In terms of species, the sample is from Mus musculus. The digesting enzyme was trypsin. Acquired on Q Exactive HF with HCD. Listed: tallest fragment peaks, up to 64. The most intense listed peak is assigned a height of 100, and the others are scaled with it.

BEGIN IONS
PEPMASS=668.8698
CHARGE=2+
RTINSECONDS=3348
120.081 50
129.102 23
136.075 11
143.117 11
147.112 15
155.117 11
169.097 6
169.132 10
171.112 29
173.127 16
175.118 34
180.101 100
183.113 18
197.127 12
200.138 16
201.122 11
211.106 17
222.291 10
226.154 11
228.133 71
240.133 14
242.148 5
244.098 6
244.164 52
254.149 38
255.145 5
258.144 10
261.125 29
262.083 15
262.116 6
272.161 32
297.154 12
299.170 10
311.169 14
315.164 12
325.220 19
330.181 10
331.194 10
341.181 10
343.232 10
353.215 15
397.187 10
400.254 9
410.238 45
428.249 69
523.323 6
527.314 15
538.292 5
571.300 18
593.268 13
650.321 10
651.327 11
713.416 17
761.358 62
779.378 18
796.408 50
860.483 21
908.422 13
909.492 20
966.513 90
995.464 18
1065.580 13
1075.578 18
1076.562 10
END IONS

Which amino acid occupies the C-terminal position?
R, that is, arginine.

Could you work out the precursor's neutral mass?
The neutral mass is 1335.725 Da, from (m/z − 1.00728) × 2.

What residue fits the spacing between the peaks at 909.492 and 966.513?
A gap of 57.021 fits glycine (G), residue mass 57.021.

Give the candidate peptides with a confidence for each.
IGTVGLQPPAMPR
Certainty: high
Could also be: none found

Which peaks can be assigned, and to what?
{"143.117": "a2", "169.097": "internal PA", "171.112": "b2", "173.127": "internal TV-CO", "175.118": "y1", "183.113": "internal TV-H2O", "201.122": "internal TV", "240.133": "internal GTV-H2O", "242.148": "internal LQ", "244.164": "a3", "254.149": "b3-H2O", "255.145": "y2-NH3", "258.144": "internal GTV", "272.161": "b3", "299.170": "internal GLQ", "315.164": "internal GTVG", "353.215": "b4-H2O", "397.187": "internal PPAM", "400.254": "a5", "410.238": "b5-H2O", "428.249": "b5", "523.323": "b6-H2O", "571.300": "y5", "651.327": "y6-NH3", "779.378": "y7-NH3", "796.408": "y7", "909.492": "y8", "966.513": "y9", "1065.580": "b11"}

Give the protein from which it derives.
Histone acetyltransferase (Kat7, A0AA74KSS6), residues 17 to 29.

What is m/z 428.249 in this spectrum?
m/z 428.249 is labelled b5, which refers to the first 5 residues (IGTVG), charge 1+.

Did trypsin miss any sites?
None.

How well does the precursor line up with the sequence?
Theoretical m/z 668.8739; mass error -6.2 ppm.